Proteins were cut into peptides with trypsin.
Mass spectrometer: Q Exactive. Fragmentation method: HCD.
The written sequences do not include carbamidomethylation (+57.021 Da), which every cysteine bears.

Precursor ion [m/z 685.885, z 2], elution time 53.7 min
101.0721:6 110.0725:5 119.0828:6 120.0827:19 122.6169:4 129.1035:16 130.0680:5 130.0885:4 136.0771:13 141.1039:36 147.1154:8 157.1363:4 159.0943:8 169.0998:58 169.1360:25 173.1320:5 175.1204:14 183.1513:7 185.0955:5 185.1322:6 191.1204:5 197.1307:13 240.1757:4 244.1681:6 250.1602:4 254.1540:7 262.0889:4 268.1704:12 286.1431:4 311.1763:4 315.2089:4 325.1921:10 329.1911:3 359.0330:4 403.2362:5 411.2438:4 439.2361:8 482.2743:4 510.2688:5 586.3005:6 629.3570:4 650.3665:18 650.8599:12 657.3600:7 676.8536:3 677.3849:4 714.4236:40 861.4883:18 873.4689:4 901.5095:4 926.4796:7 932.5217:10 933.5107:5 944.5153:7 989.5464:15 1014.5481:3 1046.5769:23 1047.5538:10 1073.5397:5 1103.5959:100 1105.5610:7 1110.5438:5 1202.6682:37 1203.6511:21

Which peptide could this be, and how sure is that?
APVGGGAFPTIVER (99%)

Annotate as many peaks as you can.
m/z 175.12: y1 +R
m/z 403.24: y3 +VE
m/z 714.42: y6 +PTI
m/z 861.49: y7 +F
m/z 932.52: y8 +A
m/z 989.55: y9 +G
m/z 1046.58: y10 +G
m/z 1103.60: y11 +G
m/z 1202.67: y12 +V
m/z 650.37: y13^2 +P
m/z 169.10: b2 +AP
m/z 268.17: b3 +V
m/z 325.19: b4 +G
m/z 439.24: b6 +GG
m/z 510.27: b7 +A
m/z 250.16: b3-H2O
m/z 141.10: a2
m/z 240.18: a3
m/z 411.24: a6
m/z 169.14: PV-CO internal
m/z 197.13: PV internal
m/z 254.15: PVG internal
m/z 311.18: PVGG internal
m/z 120.08: imm. F